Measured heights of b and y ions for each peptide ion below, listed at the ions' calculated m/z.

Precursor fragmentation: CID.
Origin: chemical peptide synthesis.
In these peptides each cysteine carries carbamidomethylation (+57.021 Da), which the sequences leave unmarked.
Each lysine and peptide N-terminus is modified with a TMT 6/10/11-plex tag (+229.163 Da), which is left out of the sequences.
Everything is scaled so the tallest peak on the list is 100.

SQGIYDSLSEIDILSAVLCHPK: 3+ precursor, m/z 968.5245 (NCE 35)
305.697:3.0 y3++
317.202:2.0 b1
376.276:26.0 y1
385.713:6.0 y4++
442.255:4.0 y5++
445.261:13.0 b2
473.328:100.0 y2
491.789:9.0 y6++
502.282:6.0 b3
527.307:6.0 y7++
570.823:7.0 y8++
610.387:23.0 y3
615.366:41.0 b4
627.366:7.0 y9++
683.908:13.0 y10++
741.421:8.0 y11++
770.418:54.0 y4
778.430:26.0 b5
797.963:8.0 y12++
862.484:5.0 y13++
883.502:71.0 y5
893.457:44.0 b6
906.000:9.0 y14++
980.489:16.0 b7
982.571:31.0 y6
1006.058:8.0 y16++
1053.608:24.0 y7
1063.572:6.0 y17++
1093.573:49.0 b8
1140.640:48.0 y8
1145.104:6.0 y18++
1180.605:16.0 b9
1201.646:7.0 y19++
1216.122:13.0 b20++
1230.156:4.0 y20++
1253.724:25.0 y9
1264.649:8.0 b21++
1294.186:4.0 y21++
1309.647:19.0 b10
1366.808:7.0 y10
1422.731:14.0 b11
1481.835:8.0 y11
1537.758:26.0 b12
1594.919:3.0 y12
1650.842:9.0 b13
1763.927:7.0 b14

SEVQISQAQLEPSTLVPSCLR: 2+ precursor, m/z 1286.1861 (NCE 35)
446.245:9.0 b2
545.313:9.0 b3
632.318:38.0 y5
673.372:27.0 b4
731.387:9.0 y6
786.456:21.0 b5
844.471:4.0 y7
873.488:9.0 b6
945.519:4.0 y8
1001.547:14.0 b7
1032.551:3.0 y9
1072.584:18.0 b8
1129.603:100.0 y10
1200.642:22.0 b9
1258.646:16.0 y11
1313.726:19.0 b10
1371.730:15.0 y12
1442.769:61.0 b11
1499.789:10.0 y13
1570.826:16.0 y14
1626.854:1.0 b13
1698.884:5.0 y15
1727.901:1.0 b14
1785.916:21.0 y16
1840.985:4.0 b15
1899.000:6.0 y17
1940.054:17.0 b16

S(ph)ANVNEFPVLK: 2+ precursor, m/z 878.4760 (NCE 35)
376.276:39.0 y1
397.169:7.0 b1
468.206:2.0 b2
489.360:26.0 y2
582.249:14.0 b3
588.428:4.0 y3
644.877:2.0 y9++
680.395:3.0 y10++
681.317:20.0 b4
685.481:100.0 y4
795.360:20.0 b5
832.549:71.0 y5
924.403:27.0 b6
961.592:17.0 y6
1071.471:43.0 b7
1075.635:42.0 y7
1168.524:2.0 b8
1174.703:13.0 y8
1267.592:13.0 b9
1288.746:12.0 y9
1359.783:17.0 y10
1380.676:18.0 b10

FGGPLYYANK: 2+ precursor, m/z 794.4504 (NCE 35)
376.276:70.0 y1
377.239:55.0 b1
434.260:43.0 b2
444.245:5.0 y5++
490.319:52.0 y2
491.282:64.0 b3
500.787:2.0 y6++
549.313:2.0 y7++
561.356:66.0 y3
577.824:2.0 y8++
588.334:14.0 b4
606.335:7.0 y9++
701.418:63.0 b5
724.419:100.0 y4
864.482:74.0 b6
887.482:62.0 y5
1000.567:12.0 y6
1027.545:45.0 b7
1097.619:53.0 y7
1098.582:64.0 b8
1154.641:28.0 y8
1211.662:79.0 y9
1212.625:100.0 b9

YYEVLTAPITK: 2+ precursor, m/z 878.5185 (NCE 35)
376.276:11.0 y1
393.234:9.0 b1
477.323:12.0 y2
556.297:9.0 b2
590.407:2.0 y3
685.339:38.0 b3
687.460:100.0 y4
758.497:35.0 y5
784.408:40.0 b4
859.545:41.0 y6
897.492:37.0 b5
972.629:30.0 y7
998.540:28.0 b6
1069.577:27.0 b7
1071.698:15.0 y8
1200.740:7.0 y9
1279.714:5.0 b9
1363.803:11.0 y10
1380.761:4.0 b10

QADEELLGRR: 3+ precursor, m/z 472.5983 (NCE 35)
175.119:9.0 y1
251.166:4.0 y4++
307.708:36.0 y5++
358.229:4.0 b1
372.230:36.0 y6++
388.242:11.0 y3
429.266:5.0 b2
436.751:100.0 y7++
494.265:2.0 y8++
501.326:7.0 y4
529.783:4.0 y9++
544.293:57.0 b3
614.410:2.0 y5
621.338:16.0 b9++
673.335:17.0 b4
802.378:22.0 b5
915.462:7.0 b6